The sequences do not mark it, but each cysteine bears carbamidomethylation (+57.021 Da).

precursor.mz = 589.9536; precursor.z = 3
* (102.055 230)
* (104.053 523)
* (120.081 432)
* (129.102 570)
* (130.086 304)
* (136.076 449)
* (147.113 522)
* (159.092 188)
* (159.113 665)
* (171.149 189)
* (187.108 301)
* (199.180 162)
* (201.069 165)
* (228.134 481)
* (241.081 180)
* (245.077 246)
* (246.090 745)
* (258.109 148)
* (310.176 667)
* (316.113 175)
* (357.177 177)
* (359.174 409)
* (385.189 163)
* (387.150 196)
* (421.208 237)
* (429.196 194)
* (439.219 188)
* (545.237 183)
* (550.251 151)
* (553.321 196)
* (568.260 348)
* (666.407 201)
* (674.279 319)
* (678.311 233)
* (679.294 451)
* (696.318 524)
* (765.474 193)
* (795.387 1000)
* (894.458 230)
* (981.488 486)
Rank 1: MNLADEISVVQEEYK
Conf.: 99%
Other candidates: none
Modified residues: none | Elemental formula: C76H122N18O28S | Monoisotopic mass: 1766.8397 Da | Error: -0.4 ppm | Explained intensity: 85% | Bonds covered: 12 of 14 | From protein: Alpha-2-macroglobulin (LOC106580921, A0A1S3NRT6) | Residues: 230-244 | Protein's organism: Salmo salar | Neutral mass: 1766.839 Da | Order not shown by the fragments: M1-N2, A4-D5
Assignments:
102.055: Imm-E
104.053: Imm-M
129.102: y1-18
130.086: y1-17
136.076: Imm-Y
147.113: y1
159.113: SV-28 internal
187.108: SV internal
228.134: NL internal
245.077: DE internal
246.090: b2
258.109: QE internal
310.176: y2
316.113: ADE internal
357.177: VQE internal
359.174: b3
387.150: QEE internal
421.208: y3-18
429.196: LADE internal
439.219: y3
545.237: b5
550.251: y4-18
568.260: y4
674.279: b6
678.311: y5-18
679.294: y5-17
696.318: y5
795.387: y6
894.458: y7
981.488: y8

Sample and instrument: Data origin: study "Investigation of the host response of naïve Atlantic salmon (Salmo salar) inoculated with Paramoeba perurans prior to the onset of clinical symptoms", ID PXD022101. Species: Salmo salar. Naive Atlantic salmon were challenged with the amoeba Paramoeba perurans, the cause of amoebic gill disease, and gill and serum were sampled from unchallenged controls and at 2, 3, 4, 7, 9, 11 and 14 days post-inoculation (four fish per timepoint). Label-free proteomics compared each timepoint with naive controls to characterise the early host immune response. This deposit holds serum runs only. Serum diluted in Tris/SDS buffer, reduced with DTT, FASP clean-up, iodoacetamide alkylation, trypsin digestion, C18 StageTip desalting; 60 min C18 nanoLC gradient, Q Exactive data-dependent top-12 HCD, label-free. Cleavage enzyme: trypsin. Measured on Q Exactive (HCD).